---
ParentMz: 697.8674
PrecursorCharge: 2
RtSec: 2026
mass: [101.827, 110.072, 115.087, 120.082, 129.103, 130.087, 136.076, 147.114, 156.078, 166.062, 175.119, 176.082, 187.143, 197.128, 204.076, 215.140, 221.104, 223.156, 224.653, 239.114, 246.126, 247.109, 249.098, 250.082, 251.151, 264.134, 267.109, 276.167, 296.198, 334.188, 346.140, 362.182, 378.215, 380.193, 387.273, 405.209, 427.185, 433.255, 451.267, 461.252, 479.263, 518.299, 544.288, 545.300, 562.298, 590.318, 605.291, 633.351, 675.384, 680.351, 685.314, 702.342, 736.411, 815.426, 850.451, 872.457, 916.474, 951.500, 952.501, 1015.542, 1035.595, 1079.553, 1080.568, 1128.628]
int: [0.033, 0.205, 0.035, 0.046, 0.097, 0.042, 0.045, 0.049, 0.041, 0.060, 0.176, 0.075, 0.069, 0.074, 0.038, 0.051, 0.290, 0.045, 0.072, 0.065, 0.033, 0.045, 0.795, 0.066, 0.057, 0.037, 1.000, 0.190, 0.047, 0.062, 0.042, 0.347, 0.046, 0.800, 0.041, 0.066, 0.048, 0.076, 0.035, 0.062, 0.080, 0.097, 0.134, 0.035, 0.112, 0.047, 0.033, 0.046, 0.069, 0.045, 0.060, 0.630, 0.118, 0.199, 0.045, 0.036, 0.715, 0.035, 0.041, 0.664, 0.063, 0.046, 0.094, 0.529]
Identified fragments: 175.119: y1 +R | 276.167: y2 +T | 405.209: y3 +E | 605.291: y5 +AE | 702.342: y6 +P | 815.426: y7 +L | 916.474: y8 +T | 1015.542: y9 +V | 1128.628: y10 +L | 633.351: y11++ +H | 267.109: b2 +EH | 380.193: b3 +L | 479.263: b4 +V | 685.314: y6-NH3 | 249.098: b2-H2O | 362.182: b3-H2O | 461.252: b4-H2O | 562.298: b5-H2O | 675.384: b6-H2O | 239.114: a2 | 451.267: a4 | 223.156: internal-HL-CO | 251.151: internal-HL | 427.185: internal-PAEE | 110.072: imm(H)
Suggested sequence: EHLVTLPAEETR
Reliability: secure, 99%
Modified residues: none
Molecular formula: C60H99N17O21
Monoisotopic mass: 1393.7201 Da
Precursor mass error: +0.1 ppm
Bond coverage: 10 of 11
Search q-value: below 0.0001
Measured neutral mass: 1393.720 Da
Looks chimeric with: LTVGATNPHDVLR (2+, m/z 696.89): 215.140: b2 | 387.273: y3 | 736.411: y6 | 850.451: y7 | 951.500: y8 | 1079.553: y10

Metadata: The sample is from Streptomyces peucetius subsp. caesius. Digest: trypsin. Acquired on Q Exactive HF with HCD.